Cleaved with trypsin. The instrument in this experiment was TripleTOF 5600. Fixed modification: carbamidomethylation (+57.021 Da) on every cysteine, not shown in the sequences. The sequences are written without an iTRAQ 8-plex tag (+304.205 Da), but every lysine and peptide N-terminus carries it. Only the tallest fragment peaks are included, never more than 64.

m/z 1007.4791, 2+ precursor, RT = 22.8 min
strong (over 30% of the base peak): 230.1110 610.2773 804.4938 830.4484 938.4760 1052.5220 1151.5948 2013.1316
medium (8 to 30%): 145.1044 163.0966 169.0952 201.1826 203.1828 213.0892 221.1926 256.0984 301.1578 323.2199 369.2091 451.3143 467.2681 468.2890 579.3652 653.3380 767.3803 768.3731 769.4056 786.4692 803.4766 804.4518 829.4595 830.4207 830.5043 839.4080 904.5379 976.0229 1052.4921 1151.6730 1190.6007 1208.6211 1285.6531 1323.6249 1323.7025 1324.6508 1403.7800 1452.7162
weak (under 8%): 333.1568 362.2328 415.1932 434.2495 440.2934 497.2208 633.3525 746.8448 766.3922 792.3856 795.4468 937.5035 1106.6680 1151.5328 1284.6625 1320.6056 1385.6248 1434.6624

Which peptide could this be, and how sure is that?
YGQDAVNVGDEGGFAPN (99%)

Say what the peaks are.
y2 (230.1110), b7 (1052.5220), b8 (1151.5948), b6 (938.4760), b5 (839.4080), b4 (768.3731), y2-NH3 (213.0892), b10 (1323.6249), b9-H2O (1190.6007), b3 (653.3380), b9 (1208.6211), b11-H2O (1434.6624)

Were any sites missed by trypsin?
No.